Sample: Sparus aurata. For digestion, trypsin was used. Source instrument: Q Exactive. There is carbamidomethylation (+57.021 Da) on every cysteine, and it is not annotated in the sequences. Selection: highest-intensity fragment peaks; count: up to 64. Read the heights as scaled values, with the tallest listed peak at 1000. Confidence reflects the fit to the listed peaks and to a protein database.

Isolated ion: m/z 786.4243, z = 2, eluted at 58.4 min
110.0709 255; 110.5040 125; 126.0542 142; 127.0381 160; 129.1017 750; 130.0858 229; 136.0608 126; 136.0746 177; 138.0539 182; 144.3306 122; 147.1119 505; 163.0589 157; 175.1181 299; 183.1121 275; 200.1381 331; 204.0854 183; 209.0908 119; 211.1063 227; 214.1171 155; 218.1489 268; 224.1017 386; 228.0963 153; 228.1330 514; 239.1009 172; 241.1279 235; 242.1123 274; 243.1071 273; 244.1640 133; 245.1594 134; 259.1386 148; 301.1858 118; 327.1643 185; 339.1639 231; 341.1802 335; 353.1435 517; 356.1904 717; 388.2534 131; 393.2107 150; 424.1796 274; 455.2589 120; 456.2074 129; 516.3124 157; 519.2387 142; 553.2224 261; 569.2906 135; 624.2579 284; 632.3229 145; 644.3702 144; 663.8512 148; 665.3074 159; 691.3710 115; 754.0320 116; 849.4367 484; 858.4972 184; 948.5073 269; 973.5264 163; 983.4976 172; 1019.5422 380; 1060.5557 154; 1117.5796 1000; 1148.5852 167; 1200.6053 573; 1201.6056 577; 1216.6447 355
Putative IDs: {"LNQVGSDTLQQAVAK": "99%"}
Molecular formula: C66H114N20O24
Precursor mass error: +1.6 ppm
Matched intensity: 39%
Protein match: RNA polymerase I subunit E (polr1e, A0A671UFC8)
Position in protein: 177-191
Organism: Sparus aurata
Precursor neutral mass: 1570.834 Da
Residues the ladder does not order: L1-N2, T8-L9, A12-V13
Identified fragments:
y11: 1117.5796
y1-18: 129.1017
b3: 356.1904
b2: 228.1330
y1: 147.1119
y12: 1216.6447
a2: 200.1381
y2: 218.1489
b3-17: 339.1639
y1-17: 130.0858
b2-17: 211.1063
y8: 858.4972
y9: 973.5264
y5: 516.3124
y10: 1060.5557
y13-18^2: 663.8512
y6: 644.3702
y4: 388.2534
b4: 455.2589